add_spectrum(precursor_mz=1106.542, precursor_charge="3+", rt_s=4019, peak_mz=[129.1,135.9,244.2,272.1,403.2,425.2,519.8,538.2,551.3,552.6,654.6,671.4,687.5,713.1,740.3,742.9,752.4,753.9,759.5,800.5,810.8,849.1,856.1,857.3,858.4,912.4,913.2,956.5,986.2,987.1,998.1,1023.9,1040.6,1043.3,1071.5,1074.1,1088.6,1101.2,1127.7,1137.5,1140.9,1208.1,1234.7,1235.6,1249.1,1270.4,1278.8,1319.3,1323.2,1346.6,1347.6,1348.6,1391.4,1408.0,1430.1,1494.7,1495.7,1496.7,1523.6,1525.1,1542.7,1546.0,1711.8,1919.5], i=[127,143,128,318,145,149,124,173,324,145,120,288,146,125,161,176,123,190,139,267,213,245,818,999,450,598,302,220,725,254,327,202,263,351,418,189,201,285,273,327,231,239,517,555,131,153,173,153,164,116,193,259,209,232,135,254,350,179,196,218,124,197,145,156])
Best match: WTHSGREIAVGNSEGEIFIYDVGEQTAVPR
Estimated confidence: 99%
Other possibilities: none close
Modified residues: none; Monoisotopic mass: 3316.6113 Da; Matched intensity: 47%; Backbone bonds with an ion: 13 of 29; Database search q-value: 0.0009; Observed mass: 3316.604 Da; Stretches of unproven order: W1-H3, S4-A9, G11-E16, Q25-V28, P29-R30
Peak annotations:
ion	m/z
y2	272.1
y6	671.4
y7	800.5
y8	857.3
y9	956.5
y10	1071.5
y11	1234.7
y12	1347.6
y13	1494.7
y21++	1140.9
b3	425.2
b9++	519.8
b10	1137.5
b16++	856.1
b17++	912.4
b18++	986.2
b28++	1523.6
b5-H2O	551.3
b26-NH3++ or b26-H2O++	1430.1
immonium Y	135.9
y8 isotope	858.4

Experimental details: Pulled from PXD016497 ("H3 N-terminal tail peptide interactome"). The sample material stems from Xenopus laevis. Sample conditions: material: egg extract; extract: biotinylated H3.3 N-terminal tail peptide pull-down, streptavidin beads. The proteins had been digested by trypsin. Setup: Orbitrap Fusion, HCD. Expect fragment mass errors of up to 0.5 m/z.